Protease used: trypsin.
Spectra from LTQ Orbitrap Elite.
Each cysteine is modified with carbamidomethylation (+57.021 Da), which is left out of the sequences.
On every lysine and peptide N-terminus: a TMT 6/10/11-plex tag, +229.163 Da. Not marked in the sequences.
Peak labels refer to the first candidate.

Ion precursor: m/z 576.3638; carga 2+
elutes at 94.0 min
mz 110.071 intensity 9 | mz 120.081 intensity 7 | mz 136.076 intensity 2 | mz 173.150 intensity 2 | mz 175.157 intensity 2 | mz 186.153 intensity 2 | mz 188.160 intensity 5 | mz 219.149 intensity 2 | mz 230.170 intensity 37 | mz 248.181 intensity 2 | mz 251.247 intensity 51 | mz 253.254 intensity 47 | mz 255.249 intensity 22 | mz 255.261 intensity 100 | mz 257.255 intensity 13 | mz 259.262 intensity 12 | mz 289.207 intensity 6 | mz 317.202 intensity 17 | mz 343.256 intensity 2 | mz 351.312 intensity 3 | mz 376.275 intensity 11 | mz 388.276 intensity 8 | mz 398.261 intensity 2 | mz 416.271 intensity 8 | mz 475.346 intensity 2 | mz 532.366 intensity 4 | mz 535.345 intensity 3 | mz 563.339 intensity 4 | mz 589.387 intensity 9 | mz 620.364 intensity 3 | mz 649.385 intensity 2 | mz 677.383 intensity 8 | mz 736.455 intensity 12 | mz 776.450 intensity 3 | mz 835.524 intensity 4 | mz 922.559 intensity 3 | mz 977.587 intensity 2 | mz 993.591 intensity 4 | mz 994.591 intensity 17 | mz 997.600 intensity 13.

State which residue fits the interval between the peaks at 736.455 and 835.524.
The distance between the peaks is 99.069, which fits the residue mass of valine (V), 99.068.

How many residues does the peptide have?
7 residues.

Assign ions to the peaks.
376.275 is y1; 475.346 is y2; 532.366 is y3; 589.387 is y4; 736.455 is y5; 835.524 is y6; 317.202 is b1; 416.271 is b2; 563.339 is b3; 620.364 is b4; 677.383 is b5; 776.450 is b6; 398.261 is b2-H2O; 289.207 is a1; 388.276 is a2; 535.345 is a3; 649.385 is a5; 120.081 is imm F; 230.170 is whole tag

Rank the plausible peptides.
{"SVFGGVK": 0.99}

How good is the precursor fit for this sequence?
The calculated value is m/z 576.3631, and the resulting error is +1.3 ppm.

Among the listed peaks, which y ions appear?
y1, y2, y3, y4, y5 and y6.